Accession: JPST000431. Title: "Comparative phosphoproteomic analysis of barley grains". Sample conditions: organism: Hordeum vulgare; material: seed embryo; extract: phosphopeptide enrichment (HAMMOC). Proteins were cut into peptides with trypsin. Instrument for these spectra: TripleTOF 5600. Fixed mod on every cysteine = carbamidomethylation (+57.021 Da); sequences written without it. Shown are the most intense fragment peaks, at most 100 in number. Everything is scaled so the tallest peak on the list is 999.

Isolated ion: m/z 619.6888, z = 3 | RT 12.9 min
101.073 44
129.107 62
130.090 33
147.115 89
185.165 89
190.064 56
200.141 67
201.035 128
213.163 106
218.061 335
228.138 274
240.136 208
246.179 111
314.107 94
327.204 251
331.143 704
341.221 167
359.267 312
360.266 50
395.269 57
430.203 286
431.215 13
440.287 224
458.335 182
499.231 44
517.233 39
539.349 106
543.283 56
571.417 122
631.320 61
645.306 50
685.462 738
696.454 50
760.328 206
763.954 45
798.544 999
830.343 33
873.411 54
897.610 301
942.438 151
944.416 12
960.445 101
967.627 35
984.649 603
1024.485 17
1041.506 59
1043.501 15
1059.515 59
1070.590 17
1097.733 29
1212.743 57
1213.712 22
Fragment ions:
147.115 → y1
190.064 → a2
218.061 → b2
246.179 → y2
327.204 → internal VIN
331.143 → b3
341.221 → internal INL
359.267 → y3
440.287 → internal VINL
458.335 → y4
499.231 → b5-18
571.417 → y5
645.306 → b6
685.462 → y6
760.328 → b7
763.954 → y14^2
798.544 → y7
873.411 → b8
897.610 → y8
942.438 → b9-18
960.445 → b9
967.627 → y9-17
984.649 → y9
1041.506 → b10-18
1059.515 → b10
1097.733 → y10
1212.743 → y11
Likeliest peptide: GCIVSQDLSVINLVIVK
Certainty: 99%
Not ruled out: none
Modified residues: only the fixed ones
Chemical formula: C82H145N21O25S
Calculated monoisotopic mass: 1856.0441 Da
Precursor mass error: +0.2 ppm
Explained intensity: 76%
Bonds covered: 13 of 16
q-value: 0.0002
Residues the ladder does not order: G1-C2, V4-Q6